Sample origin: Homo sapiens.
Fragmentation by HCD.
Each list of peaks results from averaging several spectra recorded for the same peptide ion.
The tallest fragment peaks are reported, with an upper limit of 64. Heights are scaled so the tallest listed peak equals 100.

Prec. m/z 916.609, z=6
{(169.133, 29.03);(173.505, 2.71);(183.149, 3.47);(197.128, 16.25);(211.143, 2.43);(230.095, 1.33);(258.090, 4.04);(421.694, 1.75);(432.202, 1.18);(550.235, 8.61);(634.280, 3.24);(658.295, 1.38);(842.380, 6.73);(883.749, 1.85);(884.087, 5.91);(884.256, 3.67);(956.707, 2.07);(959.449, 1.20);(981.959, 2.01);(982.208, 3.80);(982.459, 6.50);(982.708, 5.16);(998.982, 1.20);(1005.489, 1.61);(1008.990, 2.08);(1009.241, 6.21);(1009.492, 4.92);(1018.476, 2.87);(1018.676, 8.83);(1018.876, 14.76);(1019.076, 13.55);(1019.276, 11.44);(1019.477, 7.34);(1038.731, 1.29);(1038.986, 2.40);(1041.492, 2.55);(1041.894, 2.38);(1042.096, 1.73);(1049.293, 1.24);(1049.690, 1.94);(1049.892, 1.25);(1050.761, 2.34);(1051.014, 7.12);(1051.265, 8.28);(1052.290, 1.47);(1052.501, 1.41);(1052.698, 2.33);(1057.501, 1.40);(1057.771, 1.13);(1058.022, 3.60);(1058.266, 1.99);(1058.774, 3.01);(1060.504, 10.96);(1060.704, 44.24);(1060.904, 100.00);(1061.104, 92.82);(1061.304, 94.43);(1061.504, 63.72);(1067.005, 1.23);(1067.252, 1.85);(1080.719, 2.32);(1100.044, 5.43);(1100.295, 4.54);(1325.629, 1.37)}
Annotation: y3 432.202, y5 658.295, y7 842.380, y7^2 421.694, y9^2 550.235, y11^2 634.280, y23^2 1325.629, y23^3 884.087, b2 197.128, a2 169.133
Proposed peptide: PVPLPRPGQC[Carbamidomethyl]EIPEPRPC[Carbamidomethyl]LQPC[Carbamidomethyl]EHPEPC[Carbamidomethyl]PRPEPIPLPAPC[Carbamidomethyl]PSPEPC[Carbamidomethyl]R [60%]